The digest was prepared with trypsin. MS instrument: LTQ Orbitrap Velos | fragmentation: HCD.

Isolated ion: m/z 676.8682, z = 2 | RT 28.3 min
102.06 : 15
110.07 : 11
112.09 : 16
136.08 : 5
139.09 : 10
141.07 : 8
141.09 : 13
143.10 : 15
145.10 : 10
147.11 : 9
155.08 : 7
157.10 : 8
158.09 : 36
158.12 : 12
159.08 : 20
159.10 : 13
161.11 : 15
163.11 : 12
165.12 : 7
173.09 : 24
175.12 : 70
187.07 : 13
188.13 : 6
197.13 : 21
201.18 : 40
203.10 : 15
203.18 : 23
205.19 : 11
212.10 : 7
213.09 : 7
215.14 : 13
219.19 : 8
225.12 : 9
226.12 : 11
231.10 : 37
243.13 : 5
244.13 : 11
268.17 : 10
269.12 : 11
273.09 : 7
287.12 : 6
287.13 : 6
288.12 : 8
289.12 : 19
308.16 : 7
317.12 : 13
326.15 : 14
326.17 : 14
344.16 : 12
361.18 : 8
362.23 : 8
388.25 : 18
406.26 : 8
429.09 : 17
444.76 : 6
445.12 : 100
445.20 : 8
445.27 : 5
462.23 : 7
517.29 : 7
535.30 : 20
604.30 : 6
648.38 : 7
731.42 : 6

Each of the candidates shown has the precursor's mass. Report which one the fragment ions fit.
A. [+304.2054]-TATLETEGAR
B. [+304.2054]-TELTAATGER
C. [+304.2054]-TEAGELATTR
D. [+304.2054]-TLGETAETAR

Pick B, [+304.2054]-TELTAATGER. Per candidate, the matched b and y ions number 2 for A, 7 for B, 3 for C and 2 for D.

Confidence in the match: 99%
Assigned peaks:
y1	175.12
y3	361.18
y4	462.23
y6	604.30
b1	406.26
b2	535.30
b3	648.38
y1-NH3	158.09
y2-NH3	287.13
y3-NH3	344.16
y4-NH3	445.20
b2-H2O	517.29
b4-H2O	731.42
internal TAA-H2O	226.12
internal TAA	244.13
internal TGE	288.12
E immonium	102.06
R-NH3 immonium	112.09